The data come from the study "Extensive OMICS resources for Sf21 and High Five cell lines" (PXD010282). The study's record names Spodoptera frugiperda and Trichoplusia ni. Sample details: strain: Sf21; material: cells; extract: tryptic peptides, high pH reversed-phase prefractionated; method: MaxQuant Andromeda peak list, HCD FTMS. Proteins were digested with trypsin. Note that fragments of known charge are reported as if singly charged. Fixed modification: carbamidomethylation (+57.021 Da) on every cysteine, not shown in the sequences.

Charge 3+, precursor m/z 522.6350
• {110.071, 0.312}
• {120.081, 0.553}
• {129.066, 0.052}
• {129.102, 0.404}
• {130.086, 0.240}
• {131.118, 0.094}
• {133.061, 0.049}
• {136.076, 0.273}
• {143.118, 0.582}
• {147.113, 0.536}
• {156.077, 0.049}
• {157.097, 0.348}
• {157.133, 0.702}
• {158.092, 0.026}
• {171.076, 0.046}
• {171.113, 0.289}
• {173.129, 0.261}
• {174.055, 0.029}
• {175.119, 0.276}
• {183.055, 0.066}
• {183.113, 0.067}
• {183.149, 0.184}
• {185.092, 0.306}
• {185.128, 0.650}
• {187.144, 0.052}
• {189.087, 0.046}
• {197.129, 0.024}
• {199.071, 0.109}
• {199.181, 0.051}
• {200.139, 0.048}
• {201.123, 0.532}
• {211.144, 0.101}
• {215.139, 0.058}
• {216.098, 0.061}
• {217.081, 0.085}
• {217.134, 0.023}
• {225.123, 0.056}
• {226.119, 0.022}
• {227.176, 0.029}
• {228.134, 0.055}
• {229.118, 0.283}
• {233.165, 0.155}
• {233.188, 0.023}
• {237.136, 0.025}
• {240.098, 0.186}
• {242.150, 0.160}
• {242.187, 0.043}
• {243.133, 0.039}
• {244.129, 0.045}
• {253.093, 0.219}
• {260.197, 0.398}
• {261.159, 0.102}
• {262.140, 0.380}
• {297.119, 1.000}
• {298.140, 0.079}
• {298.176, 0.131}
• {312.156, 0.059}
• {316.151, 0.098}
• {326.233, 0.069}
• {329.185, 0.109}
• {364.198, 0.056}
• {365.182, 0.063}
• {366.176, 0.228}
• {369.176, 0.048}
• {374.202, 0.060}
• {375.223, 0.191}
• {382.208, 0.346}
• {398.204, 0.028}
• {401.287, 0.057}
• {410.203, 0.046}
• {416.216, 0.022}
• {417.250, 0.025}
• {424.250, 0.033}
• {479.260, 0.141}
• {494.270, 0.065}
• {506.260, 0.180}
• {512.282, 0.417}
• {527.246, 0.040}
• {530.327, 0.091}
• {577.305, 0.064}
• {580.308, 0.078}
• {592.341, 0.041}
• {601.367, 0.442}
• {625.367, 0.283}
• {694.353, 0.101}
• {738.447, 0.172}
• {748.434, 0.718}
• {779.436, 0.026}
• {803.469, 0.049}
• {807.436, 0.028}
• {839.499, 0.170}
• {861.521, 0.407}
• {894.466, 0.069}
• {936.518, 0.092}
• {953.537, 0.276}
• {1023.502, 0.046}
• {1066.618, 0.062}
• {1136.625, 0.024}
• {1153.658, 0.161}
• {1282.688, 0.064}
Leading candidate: IAVESLNTLLHDIK
Assignment confidence: 0.99
Formula: C70H120N18O22
Theoretical neutral mass: 1564.8825 Da
Explained intensity: 35%
Bond coverage: 12 of 13
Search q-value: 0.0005
Measured neutral mass: 1564.883 Da
Identified fragments: 110.07 [H immonium], 129.10 [y1-H2O], 130.09 [y1-NH3], 147.11 [y1], 157.13 [a2], 185.13 [b2], 242.19 [y2-H2O], 260.20 [y2], 298.14 [internal VES-H2O], 316.15 [internal VES], 366.18 [internal LHD], 375.22 [y3], 416.22 [internal SLNT], 479.26 [internal LLHD], 494.27 [y4-H2O], 512.28 [y4], 625.37 [y5], 738.45 [y6], 839.50 [y7], 936.52 [y8-NH3], 953.54 [y8], 1066.62 [y9], 1136.63 [y10-NH3], 1153.66 [y10], 1282.69 [y11]